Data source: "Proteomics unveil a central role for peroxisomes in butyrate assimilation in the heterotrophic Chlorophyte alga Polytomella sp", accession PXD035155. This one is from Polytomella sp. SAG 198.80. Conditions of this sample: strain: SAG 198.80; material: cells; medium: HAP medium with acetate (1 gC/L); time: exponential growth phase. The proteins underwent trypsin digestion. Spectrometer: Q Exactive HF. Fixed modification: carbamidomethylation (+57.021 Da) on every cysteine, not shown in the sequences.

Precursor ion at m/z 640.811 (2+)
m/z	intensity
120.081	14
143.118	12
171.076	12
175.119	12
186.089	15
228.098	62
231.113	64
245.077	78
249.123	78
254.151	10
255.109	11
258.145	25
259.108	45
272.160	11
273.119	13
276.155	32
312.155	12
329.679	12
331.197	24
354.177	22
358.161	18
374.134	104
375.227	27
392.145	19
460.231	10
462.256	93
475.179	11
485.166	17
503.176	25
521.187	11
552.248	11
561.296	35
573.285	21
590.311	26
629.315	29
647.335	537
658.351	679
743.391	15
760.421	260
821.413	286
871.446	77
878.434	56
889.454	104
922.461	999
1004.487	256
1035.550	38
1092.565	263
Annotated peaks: 647.335 -> y6, 760.421 -> y7, 1004.487 -> y9, 889.454 -> y8, 374.134 -> b3-H2O, 462.256 -> y4, 249.123 -> a2, 871.446 -> y8-H2O, 259.108 -> b2-H2O, 276.155 -> y2, 375.227 -> y3, 590.311 -> y5, 503.176 -> b4-H2O, 258.145 -> y2-H2O, 573.285 -> y5-NH3, 392.145 -> b3, 358.161 -> internal DEI, 743.391 -> y7-NH3, 120.081 -> imm F, 273.119 -> internal GQS, 255.109 -> internal GQS-H2O, 521.187 -> b4
Peptide: EFDEIGQSVEK
Confidence in the match: probable
Molecular formula: C55H85N13O22; Theoretical neutral mass: 1279.5932 Da; Explained intensity: 39%; Backbone bonds with an ion: 8 of 10; Protein match: Nucleolar protein 56 (PPAR00522_LOCUS3301, A0A7S0YB79); Location: 20-30; Order not shown by the fragments: E1-F2, E10-K11